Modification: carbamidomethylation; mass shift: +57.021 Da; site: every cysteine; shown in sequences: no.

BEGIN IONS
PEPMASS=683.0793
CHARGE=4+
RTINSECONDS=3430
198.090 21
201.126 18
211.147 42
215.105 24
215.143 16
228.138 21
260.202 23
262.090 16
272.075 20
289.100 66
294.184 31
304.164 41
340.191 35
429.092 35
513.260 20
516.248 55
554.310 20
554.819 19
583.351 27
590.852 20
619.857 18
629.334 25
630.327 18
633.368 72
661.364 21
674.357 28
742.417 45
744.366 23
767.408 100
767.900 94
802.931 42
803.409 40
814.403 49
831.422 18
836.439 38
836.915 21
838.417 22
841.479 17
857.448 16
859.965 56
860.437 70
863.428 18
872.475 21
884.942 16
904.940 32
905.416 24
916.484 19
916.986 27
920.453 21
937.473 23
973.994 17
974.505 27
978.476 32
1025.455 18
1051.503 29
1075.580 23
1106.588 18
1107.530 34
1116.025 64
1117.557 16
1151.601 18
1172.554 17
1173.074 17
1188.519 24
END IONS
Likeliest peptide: CQPIEFDATGNRDYAKDDPLEFK [high]
Elemental formula: C119H177N31O41S | Calculated mass: 2728.2439 Da | Precursor error: +16.2 ppm | Share of listed intensity explained: 27% | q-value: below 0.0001 | Organism: Homo sapiens | Order taken from the database: C1-Q2, F6-D7, T9-K16, P19-E21, F22-K23
What each peak is: 272.075 is b2-17, 289.100 is b2, 294.184 is y2, 340.191 is int. PIE, 633.368 is y5, 744.366 is y19^3+, 814.403 is y21^3+, 863.428 is y7, 884.942 is y15^2+, 920.453 is y16^2+, 974.505 is y8-17, 1051.503 is y18^2+, 1107.530 is y19-17^2+, 1116.025 is y19^2+, 1172.554 is y20^2+

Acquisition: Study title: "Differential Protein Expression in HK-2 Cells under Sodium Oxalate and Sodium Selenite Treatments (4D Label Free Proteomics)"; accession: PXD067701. The sample is from Homo sapiens. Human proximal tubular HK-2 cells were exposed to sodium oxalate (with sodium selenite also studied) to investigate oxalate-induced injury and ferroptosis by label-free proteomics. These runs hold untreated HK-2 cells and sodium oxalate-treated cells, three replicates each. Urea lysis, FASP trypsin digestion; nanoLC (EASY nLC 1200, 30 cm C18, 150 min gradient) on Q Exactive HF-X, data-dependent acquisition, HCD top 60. Enzyme: trypsin. The data were collected using HCD fragmentation.